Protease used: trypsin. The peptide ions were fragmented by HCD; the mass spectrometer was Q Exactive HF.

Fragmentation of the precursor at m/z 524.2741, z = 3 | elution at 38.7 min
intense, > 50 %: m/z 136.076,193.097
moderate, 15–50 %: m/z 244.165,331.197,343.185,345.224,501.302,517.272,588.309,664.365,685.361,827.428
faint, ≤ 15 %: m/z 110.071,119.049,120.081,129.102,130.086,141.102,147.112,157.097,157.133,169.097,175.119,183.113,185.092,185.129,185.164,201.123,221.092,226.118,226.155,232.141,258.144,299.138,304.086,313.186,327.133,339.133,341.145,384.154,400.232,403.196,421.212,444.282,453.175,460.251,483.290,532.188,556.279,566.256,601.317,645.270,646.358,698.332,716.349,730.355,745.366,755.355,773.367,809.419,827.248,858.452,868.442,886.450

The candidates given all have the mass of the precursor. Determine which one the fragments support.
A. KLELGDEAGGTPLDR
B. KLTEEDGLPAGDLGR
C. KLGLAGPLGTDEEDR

The answer is B, KLTEEDGLPAGDLGR.

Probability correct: 0.99
Peak assignments: y7^2+ at 343.185; y7 at 685.361; y6 at 588.309; y5 at 517.272; y3 at 345.224; b7 at 773.367; b8 at 886.450; b7-H2O at 755.355; a8 at 858.452; y1 at 175.119; b8-H2O at 868.442; y4 at 460.251; int. PAGD at 341.145; b5 at 601.317; a7 at 745.366; b6-H2O at 698.332; b11^2+ at 556.279; b6 at 716.349; int. PAG at 226.118; y2 at 232.141
Another precursor seems to contribute: GYYYGLSPK/2 at m/z 524.26, with y1 at 147.112; b2 at 221.092; y2 at 244.165; y3 at 331.197; b3 at 384.154; y4 at 444.282; y5 at 501.302; y6 at 664.365; y7 at 827.428